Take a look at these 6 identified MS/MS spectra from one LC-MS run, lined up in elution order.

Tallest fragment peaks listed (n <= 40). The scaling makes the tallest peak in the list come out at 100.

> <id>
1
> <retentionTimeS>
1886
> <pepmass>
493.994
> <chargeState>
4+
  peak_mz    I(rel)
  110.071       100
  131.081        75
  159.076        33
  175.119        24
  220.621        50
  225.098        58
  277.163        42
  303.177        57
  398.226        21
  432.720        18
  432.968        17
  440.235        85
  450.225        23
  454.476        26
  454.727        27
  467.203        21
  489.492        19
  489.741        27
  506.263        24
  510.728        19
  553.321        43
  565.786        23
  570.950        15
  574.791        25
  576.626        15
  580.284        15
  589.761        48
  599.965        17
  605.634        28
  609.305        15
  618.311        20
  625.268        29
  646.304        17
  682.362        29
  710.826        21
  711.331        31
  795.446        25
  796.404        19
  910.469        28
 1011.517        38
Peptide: SASHNQLSHTDLELHQR (prob. 99%)
Formula: C81H129N29O29
Bonds covered: 13 of 16
Fragment assignments: H immonium = 110.07, a2 = 131.08, b2 = 159.08, y1 = 175.12, y3^2 = 220.62, int(SH) = 225.10, y4^2 = 277.16, y2 = 303.18, y6^2 = 398.23, y14^4 = 432.72, y14^4+i = 432.97, y3 = 440.24, y15^4 = 454.48, y15^4+i = 454.73, precursor-H2O^4 = 489.49, precursor-NH3^4 = 489.74, y8^2 = 506.26, y4 = 553.32, y9-H2O^2 = 565.79, y9^2 = 574.79, y14^3 = 576.63, b11^2 = 589.76, y15^3 = 605.63, y10-H2O^2 = 609.31, y10^2 = 618.31, b6 = 625.27, b12^2 = 646.30, y5 = 682.36, b13^2 = 710.83, b13^2+i = 711.33, y6 = 795.45, y7 = 910.47, y8 = 1011.52

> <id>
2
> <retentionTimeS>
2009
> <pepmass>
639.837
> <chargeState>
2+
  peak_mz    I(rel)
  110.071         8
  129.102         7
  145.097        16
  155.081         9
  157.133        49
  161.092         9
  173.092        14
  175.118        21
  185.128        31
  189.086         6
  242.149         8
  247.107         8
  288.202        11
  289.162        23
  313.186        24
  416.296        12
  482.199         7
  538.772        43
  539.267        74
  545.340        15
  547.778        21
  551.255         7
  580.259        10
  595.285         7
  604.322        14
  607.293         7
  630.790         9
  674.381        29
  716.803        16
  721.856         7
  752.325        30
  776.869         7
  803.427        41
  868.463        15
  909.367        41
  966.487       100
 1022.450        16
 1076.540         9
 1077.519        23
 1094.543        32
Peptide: ALQYEEEKIR (prob. 99%)
Formula: C56H91N15O19
Bonds covered: 9 of 9
Fragment assignments: a2 = 157.13, y1 = 175.12, b2 = 185.13, int(LQ) = 242.15, y2 = 288.20, b3 = 313.19, y3 = 416.30, y8-H2O^2 = 538.77, y8-NH3^2 = 539.27, y4 = 545.34, y8^2 = 547.78, y9^2 = 604.32, y5 = 674.38, y6 = 803.43, y7 = 966.49, y8-H2O = 1076.54, y8-NH3 = 1077.52, y8 = 1094.54

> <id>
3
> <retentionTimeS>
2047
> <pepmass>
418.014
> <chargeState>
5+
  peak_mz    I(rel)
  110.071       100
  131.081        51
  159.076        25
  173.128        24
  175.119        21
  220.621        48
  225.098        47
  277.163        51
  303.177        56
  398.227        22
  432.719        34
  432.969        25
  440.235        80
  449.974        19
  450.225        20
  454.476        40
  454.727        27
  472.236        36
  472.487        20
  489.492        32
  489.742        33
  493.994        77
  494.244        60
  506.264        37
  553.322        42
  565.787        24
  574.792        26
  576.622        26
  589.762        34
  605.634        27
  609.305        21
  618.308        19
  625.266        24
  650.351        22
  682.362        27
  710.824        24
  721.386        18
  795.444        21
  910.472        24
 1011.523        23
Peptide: LSASHNQLSHTDLELHQR (prob. 99%)
Formula: C87H140N30O30
Bonds covered: 12 of 17
Fragment assignments: H immonium = 110.07, int(SA-CO) = 131.08, int(SA) = 159.08, a2 = 173.13, y1 = 175.12, y3^2 = 220.62, int(SH) = 225.10, y4^2 = 277.16, y2 = 303.18, y6^2 = 398.23, y3 = 440.24, y8^2 = 506.26, y4 = 553.32, y9-H2O^2 = 565.79, y9^2 = 574.79, y14^3 = 576.62, y15^3 = 605.63, y10-H2O^2 = 609.31, y10^2 = 618.31, y5 = 682.36, y6 = 795.44, y7 = 910.47, y8 = 1011.52

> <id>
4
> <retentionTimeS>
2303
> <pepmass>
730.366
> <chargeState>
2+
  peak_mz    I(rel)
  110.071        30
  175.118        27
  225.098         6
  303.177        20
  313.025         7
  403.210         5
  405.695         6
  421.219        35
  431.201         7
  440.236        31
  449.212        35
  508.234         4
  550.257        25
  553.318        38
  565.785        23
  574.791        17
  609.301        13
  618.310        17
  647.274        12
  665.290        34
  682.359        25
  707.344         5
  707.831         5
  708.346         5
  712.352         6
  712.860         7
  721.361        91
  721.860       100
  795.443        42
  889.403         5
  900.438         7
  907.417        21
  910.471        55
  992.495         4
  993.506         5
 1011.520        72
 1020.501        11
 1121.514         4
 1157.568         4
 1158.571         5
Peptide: [-17.0265]-QLSHTDLELHQR (prob. 99%)
Formula: C62H98N20O21
Bonds covered: 10 of 11
Fragment assignments: H immonium = 110.07, y1 = 175.12, int(SH) = 225.10, y2 = 303.18, a4 = 421.22, b4-H2O = 431.20, y3 = 440.24, b4 = 449.21, b5 = 550.26, y4 = 553.32, y9-H2O^2 = 565.79, y9^2 = 574.79, y10-H2O^2 = 609.30, y10^2 = 618.31, b6-H2O = 647.27, b6 = 665.29, y5 = 682.36, precursor-H2O^2 = 721.36, precursor-NH3^2 = 721.86, y6 = 795.44, b8-H2O = 889.40, b8 = 907.42, y7 = 910.47, y8-H2O = 993.51, y8 = 1011.52, b9 = 1020.50, b10 = 1157.57, b10+i = 1158.57

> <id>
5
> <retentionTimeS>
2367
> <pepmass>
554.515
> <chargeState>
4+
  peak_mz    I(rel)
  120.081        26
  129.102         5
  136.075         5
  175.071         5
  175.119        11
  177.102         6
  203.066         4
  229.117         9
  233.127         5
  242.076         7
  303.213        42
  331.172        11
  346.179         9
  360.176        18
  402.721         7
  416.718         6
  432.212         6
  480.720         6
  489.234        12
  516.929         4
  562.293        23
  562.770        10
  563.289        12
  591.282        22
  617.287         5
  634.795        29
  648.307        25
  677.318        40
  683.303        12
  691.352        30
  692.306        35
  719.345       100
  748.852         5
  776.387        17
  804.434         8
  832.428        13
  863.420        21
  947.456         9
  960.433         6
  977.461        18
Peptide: SSRPYGALDSGFNSVDSGDKR (prob. 99%)
Formula: C92H143N29O35
Bonds covered: 15 of 20
Fragment assignments: F immonium = 120.08, Y immonium = 136.08, b2 = 175.07, y1 = 175.12, int(DS) = 203.07, int(LD) = 229.12, y2 = 303.21, b3 = 331.17, b7^2 = 360.18, b8^2 = 416.72, y8^2 = 432.21, y9-NH3^2 = 480.72, y9^2 = 489.23, y5 = 562.29, y10^2 = 562.77, a5 = 563.29, b5 = 591.28, int(PYGALD) = 617.29, y12^2 = 634.80, b6 = 648.31, y6 = 677.32, y13-H2O^2 = 683.30, a7 = 691.35, y13^2 = 692.31, b7 = 719.35, y14^2 = 748.85, y7 = 776.39, a8 = 804.43, b8 = 832.43, y8 = 863.42, b9 = 947.46, y9-NH3 = 960.43, y9 = 977.46

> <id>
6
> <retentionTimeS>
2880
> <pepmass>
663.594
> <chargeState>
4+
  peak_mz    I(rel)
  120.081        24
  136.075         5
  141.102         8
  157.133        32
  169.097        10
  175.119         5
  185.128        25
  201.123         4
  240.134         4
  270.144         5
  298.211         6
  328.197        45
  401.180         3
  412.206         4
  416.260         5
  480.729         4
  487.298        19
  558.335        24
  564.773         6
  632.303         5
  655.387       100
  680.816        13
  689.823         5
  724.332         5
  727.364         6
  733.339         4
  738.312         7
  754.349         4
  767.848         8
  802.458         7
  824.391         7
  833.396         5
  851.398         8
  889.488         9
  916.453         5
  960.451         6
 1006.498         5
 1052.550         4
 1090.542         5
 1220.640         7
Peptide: ALLSSPATETVHHSPAYSFPAAIQR (prob. 99%)
Formula: C119H183N33O36
Bonds covered: 13 of 24
Fragment assignments: F immonium = 120.08, Y immonium = 136.08, int(PA-CO) = 141.10, a2 = 157.13, int(PA) = 169.10, y1 = 175.12, b2 = 185.13, int(LS) = 201.12, int(PAA) = 240.13, int(PAT) = 270.14, b3 = 298.21, y6^2 = 328.20, y3 = 416.26, y4 = 487.30, y5 = 558.34, y6 = 655.39, y20^3 = 727.36, y7 = 802.46, y8 = 889.49, b18-H2O^2 = 916.45, y18^2 = 1006.50, y9 = 1052.55, y20^2 = 1090.54, y11 = 1220.64

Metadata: Material from Homo sapiens was analysed. How were the ions fragmented? By HCD.